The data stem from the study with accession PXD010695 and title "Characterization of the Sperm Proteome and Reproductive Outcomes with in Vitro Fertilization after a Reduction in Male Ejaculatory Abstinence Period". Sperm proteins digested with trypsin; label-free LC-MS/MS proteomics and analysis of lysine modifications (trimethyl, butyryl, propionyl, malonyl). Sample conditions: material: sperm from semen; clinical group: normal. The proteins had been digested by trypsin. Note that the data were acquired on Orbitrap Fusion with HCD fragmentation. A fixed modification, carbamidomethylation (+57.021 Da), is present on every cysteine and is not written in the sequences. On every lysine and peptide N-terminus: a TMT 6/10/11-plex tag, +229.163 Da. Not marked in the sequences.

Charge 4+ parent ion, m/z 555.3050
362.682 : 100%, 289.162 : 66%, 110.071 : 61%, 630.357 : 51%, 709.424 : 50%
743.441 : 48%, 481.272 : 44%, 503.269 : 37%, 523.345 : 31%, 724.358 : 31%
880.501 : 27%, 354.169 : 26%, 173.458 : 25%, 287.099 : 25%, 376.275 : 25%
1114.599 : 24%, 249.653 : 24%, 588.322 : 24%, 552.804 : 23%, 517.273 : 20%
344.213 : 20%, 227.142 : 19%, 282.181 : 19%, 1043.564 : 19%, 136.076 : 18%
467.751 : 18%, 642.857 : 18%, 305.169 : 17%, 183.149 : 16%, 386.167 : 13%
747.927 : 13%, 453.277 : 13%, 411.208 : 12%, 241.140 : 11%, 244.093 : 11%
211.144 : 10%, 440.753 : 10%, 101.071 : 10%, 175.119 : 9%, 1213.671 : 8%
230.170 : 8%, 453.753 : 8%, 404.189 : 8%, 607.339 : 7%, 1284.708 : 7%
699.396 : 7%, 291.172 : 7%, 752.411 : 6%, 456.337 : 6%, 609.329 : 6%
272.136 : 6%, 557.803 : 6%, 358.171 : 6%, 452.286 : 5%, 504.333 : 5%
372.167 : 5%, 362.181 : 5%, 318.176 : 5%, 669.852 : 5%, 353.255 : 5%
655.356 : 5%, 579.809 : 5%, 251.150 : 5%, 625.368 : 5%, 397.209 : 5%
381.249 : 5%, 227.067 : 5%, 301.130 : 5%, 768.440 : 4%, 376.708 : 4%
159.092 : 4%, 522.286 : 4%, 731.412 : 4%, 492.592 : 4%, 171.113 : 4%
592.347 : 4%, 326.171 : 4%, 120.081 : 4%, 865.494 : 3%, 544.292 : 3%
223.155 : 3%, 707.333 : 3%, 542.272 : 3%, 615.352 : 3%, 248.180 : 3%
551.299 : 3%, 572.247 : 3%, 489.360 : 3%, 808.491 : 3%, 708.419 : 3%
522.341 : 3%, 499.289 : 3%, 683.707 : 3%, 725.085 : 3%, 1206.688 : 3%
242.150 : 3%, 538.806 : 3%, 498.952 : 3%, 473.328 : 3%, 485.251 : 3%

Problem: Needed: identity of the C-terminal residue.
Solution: Residue: arginine (R).

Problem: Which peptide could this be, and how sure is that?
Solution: NHQDPLAVAYHLIIDNR
ID confidence: secure
Also possible: n/a

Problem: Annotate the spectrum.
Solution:
101.071: immonium Q
110.071: immonium H
136.076: immonium Y
171.113: internal AV
175.119: y1
183.149: internal PL-CO
211.144: internal PL
223.155: internal HL-CO
230.170: intact tag
241.140: b2(2+)
242.150: internal AVA
244.093: internal QD
251.150: internal HL
272.136: y2-NH3
282.181: internal PLA
289.162: y2
301.130: internal YH
305.169: b3(2+)
326.171: internal DPL
344.213: b1
354.169: b4-NH3(2+)
362.682: b4(2+)
372.167: internal AYH
381.249: internal PLAV
397.209: internal DPLA
404.189: y3
411.208: b5(2+)
440.753: y7(2+)
452.286: internal PLAVA
453.277: a2
467.751: b6(2+)
481.272: b2
485.251: internal AYHL
492.592: b11(3+)
498.952: y13(3+)
499.289: y13(3+) M+1
503.269: b7(2+)
517.273: y4
522.286: y8(2+)
544.292: b8-NH3(2+)
552.804: b8(2+)
557.803: y9(2+)
579.809: b9-NH3(2+)
588.322: b9(2+)
607.339: y10(2+)
609.329: b3
615.352: internal PLAVAY
630.357: y5
642.857: y11(2+)
669.852: b10(2+)
699.396: y12(2+)
707.333: b4-NH3
724.358: b4
743.441: y6
747.927: y13(2+)
880.501: y7
1043.564: y8
1114.599: y9
1213.671: y10
1284.708: y11